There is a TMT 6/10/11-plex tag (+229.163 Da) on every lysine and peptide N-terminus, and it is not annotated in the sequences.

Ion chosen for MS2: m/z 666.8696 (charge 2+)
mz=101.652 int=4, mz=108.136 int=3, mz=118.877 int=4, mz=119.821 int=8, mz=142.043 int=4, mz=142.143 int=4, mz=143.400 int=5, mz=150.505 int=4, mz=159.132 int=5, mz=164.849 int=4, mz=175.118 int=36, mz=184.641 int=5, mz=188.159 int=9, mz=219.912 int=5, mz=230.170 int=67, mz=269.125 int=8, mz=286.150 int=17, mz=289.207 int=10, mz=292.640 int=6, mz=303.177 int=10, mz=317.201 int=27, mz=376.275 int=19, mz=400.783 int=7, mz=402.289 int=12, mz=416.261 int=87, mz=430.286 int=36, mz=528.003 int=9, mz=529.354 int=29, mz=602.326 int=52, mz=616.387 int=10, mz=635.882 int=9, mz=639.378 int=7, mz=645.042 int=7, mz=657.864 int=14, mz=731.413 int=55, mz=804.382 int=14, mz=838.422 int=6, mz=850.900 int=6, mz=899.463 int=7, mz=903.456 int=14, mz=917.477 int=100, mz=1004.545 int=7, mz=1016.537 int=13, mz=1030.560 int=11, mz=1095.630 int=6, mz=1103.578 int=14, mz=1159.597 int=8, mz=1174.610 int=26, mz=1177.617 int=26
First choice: SLVSDADIQR
Match confidence: very high
Modified residues: only the fixed ones
Formula: C53[13C]4H98N15[15N]O20
Explained intensity: 73%
Annotation: 175.118 [y1 +R], 303.177 [y2 +Q], 416.261 [y3 +I], 602.326 [y5 +AD], 804.382 [y7 +SD], 903.456 [y8 +V], 1016.537 [y9 +L], 317.201 [b1 +S], 430.286 [b2 +L], 529.354 [b3 +V], 616.387 [b4 +S], 731.413 [b5 +D], 917.477 [b7 +AD], 1030.560 [b8 +I], 286.150 [y2-NH3], 899.463 [b7-H2O], 289.207 [a1], 402.289 [a2], 657.864 [precursor-H2O 2+], 230.170 [cleaved tag]

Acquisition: Sample source (organism): Canis lupus familiaris. Sample conditions: strain: MDCK-II. For digestion, trypsin was used. What were the spectra measured on? Orbitrap Fusion Lumos.